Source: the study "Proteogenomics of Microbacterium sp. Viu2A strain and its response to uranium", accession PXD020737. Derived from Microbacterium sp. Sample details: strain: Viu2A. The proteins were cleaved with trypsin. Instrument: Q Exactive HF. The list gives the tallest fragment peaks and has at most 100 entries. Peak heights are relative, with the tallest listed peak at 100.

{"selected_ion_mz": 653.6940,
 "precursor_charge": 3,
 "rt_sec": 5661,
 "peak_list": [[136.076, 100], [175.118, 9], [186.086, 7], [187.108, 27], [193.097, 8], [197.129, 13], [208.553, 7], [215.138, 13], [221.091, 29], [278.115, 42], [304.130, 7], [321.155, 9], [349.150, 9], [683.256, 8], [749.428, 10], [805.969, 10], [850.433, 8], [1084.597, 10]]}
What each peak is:
y1 +R: 175.12
y10: 1084.60
y14^2+: 749.43
y15^2+ +L: 805.97
b2 +YG: 221.09
b3 +G: 278.12
b4 +A: 349.15
a2: 193.10
a4: 321.16
int(GGA): 186.09
int(SV): 187.11
Y immonium: 136.08
What it could be:
#1 YGGALASVRPDDLASIVVR [90%]
Modified residues: none; Molecular formula: C86H143N25O27; Error: +0.8 ppm; Cleavages seen: 6 of 18; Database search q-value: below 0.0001